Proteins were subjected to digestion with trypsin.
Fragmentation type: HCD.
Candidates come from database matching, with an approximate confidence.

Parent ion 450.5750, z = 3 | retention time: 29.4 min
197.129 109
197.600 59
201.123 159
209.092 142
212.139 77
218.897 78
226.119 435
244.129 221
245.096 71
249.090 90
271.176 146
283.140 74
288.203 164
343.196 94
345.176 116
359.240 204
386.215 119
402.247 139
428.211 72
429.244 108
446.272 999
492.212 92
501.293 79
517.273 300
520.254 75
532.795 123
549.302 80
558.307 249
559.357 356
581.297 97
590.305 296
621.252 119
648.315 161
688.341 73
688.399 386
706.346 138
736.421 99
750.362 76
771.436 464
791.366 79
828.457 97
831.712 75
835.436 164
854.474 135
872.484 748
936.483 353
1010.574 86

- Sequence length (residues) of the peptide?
  12 residues in total.

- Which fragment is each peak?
    446.272 y4
  872.484 y8-CH4SO
  771.436 y7-CH4SO
  688.399 y6
  559.357 y5
  936.483 y8
  590.305 y10^2
  558.307 y10-CH4SO^2
  244.129 DK internal
  359.240 y3
  288.203 y2
  835.436 y7
  201.123 IS internal
  271.176 y2-NH3
  532.795 y9^2
  345.176 DKT internal
  429.244 y4-NH3
  581.297 y10-H2O^2
  343.196 VDK internal
  492.212 DKTM[Oxidation] internal
  249.090 TM[Oxidation] internal
  791.366 b7

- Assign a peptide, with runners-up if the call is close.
  AVDKTM[Oxidation]EISAIR (0.99)

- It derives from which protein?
  Molybdenum cofactor biosynthesis bifunctional protein (moaCB, P59014), residues 129 to 140.

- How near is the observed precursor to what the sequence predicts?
  Error +0.8 ppm vs. calculated m/z 450.5746.

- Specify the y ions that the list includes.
  y2, y3, y4, y5, y6, y7, y8, y9 and y10.

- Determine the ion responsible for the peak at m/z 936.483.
  The peak at m/z 936.483 comes from y8, that is, the last 8 residues (TMEISAIR), charge 1+.